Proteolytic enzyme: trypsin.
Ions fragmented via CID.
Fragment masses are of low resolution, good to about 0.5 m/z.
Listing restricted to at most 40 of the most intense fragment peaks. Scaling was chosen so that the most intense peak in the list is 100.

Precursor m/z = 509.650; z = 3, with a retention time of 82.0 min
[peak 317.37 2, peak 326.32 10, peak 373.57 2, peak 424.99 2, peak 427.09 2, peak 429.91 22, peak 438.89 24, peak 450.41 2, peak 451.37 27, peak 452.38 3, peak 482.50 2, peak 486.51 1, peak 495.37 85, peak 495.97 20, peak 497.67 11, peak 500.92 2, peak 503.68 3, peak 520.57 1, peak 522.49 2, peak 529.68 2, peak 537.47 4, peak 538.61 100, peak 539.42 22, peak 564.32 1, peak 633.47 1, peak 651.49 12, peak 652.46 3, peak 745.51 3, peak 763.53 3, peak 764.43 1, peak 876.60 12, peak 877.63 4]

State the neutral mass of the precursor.
1525.928 Da; that is (m/z − 1.00728) times 3.

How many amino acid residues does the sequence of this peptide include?
The peptide is 8 residues long.

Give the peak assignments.
451.37 -> y1 | 651.49 -> y3 | 326.32 -> y3^2 | 763.53 -> b4 | 876.60 -> b5 | 438.89 -> b5^2 | 495.37 -> b6^2 | 745.51 -> b4-H2O | 429.91 -> b5-H2O^2 | 452.38 -> y1 iso1 | 652.46 -> y3 iso1 | 764.43 -> b4 iso1 | 877.63 -> b5 iso1

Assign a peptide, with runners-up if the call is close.
(tmtpro)-ELESIISK(tmtpro)
Est. probability: 99%